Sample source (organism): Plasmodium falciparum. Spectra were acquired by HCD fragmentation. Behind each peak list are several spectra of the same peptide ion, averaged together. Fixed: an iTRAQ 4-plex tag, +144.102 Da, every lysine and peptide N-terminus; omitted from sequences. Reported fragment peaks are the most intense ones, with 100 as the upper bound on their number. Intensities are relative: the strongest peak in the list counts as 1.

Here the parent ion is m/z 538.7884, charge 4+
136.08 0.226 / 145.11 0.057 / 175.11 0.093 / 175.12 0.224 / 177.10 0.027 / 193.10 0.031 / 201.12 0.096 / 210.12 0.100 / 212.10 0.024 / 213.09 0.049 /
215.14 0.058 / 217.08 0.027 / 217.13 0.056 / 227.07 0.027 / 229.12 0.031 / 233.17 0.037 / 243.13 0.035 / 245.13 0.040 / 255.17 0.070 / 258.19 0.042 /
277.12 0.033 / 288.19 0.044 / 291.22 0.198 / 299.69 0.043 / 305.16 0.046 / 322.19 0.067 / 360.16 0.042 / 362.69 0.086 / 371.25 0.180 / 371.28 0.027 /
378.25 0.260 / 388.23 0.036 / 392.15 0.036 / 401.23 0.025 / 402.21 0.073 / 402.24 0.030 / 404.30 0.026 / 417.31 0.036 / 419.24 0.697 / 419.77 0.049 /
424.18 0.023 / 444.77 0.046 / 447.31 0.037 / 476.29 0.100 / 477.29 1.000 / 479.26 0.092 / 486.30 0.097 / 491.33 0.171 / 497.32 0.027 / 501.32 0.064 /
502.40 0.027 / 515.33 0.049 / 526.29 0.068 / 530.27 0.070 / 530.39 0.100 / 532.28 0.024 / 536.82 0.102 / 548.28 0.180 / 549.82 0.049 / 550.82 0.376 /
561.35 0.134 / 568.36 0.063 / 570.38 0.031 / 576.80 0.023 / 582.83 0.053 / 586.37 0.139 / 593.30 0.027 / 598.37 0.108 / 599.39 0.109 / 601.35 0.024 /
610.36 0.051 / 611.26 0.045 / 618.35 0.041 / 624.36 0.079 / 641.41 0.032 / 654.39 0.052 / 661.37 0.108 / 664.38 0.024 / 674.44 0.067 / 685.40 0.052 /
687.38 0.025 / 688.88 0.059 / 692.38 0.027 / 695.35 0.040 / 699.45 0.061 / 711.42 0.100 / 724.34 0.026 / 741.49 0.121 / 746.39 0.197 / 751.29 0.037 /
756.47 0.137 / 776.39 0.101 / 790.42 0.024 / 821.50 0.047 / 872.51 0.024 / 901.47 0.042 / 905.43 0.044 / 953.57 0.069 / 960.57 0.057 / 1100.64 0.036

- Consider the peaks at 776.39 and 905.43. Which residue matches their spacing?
  Here the gap is 129.04, a match for glutamate (E) with its residue mass of 129.04.

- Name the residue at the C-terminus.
  Arginine, symbol R.

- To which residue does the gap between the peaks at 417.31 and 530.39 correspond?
  The residue matching the gap of 113.08 is leucine or isoleucine (L/I), residue mass 113.08.

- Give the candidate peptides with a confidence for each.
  {"KIPNPDFFEDLEPFR": "99%"}

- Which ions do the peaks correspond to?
  - cleaved tag, 145.11
- y1, 175.12
- internal DL-CO, 201.12
- y3^2+, 210.12
- internal PN, 212.10
- internal PD, 213.09
- internal LE-CO, 215.14
- internal PF-CO, 217.13
- internal DL, 229.12
- internal LE, 243.13
- internal PF, 245.13
- internal FE, 277.12
- y2-NH3, 305.16
- y2, 322.19
- internal PDF, 360.16
- b4^2+, 371.25
- internal FED, 392.15
- y3-H2O, 401.23
- y3-NH3, 402.21
- b1, 417.31
- y3, 419.24
- b5^2+, 419.77
- internal FFE, 424.18
- b6^2+, 477.29
- a2, 502.40
- y4-H2O, 530.27
- b2, 530.39
- y4, 548.28
- b7^2+, 550.82
- b8^2+, 624.36
- y5, 661.37
- b9^2+, 688.88
- b4, 741.49
- b10^2+, 746.39
- internal PDFFED, 751.29
- y6, 776.39
- y7, 905.43
- b6, 953.57
- b7, 1100.64

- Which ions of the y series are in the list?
  y1, y2, y3, y4, y5, y6 and y7.

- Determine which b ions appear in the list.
  b1, b2, b4, b5, b6, b7, b8, b9 and b10.

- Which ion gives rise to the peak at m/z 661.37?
  It is y5 at m/z 661.37: the last 5 residues (LEPFR), charge 1+.